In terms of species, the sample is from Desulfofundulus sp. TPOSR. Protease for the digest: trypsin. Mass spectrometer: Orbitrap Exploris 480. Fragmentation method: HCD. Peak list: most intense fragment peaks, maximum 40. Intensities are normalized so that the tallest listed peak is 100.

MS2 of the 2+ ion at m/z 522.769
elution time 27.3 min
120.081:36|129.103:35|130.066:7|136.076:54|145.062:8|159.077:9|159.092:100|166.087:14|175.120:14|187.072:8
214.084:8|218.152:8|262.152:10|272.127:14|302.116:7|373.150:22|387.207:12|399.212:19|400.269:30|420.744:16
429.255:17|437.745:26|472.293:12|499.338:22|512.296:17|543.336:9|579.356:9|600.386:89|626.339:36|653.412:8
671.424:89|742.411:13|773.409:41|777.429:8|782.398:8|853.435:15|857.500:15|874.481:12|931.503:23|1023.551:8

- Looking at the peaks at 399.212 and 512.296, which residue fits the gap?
  Between the peaks lies a gap of 113.084, matching leucine or isoleucine (L/I), for which the residue mass is 113.084.

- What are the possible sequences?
    GDVFNLHSR (prob. 99%)

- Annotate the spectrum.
  120.08 [imm(F)]; 145.06 [a2]; 175.12 [y1]; 262.15 [y2]; 272.13 [b3]; 387.21 [y6++]; 399.21 [y3]; 512.30 [y4]; 626.34 [y5]; 773.41 [y6]

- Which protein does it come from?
  ATP synthase subunit alpha (atpA, A0A6N7IV09, Desulfofundulus thermobenzoicus), residues 294 to 302 (shared; other genes: 1).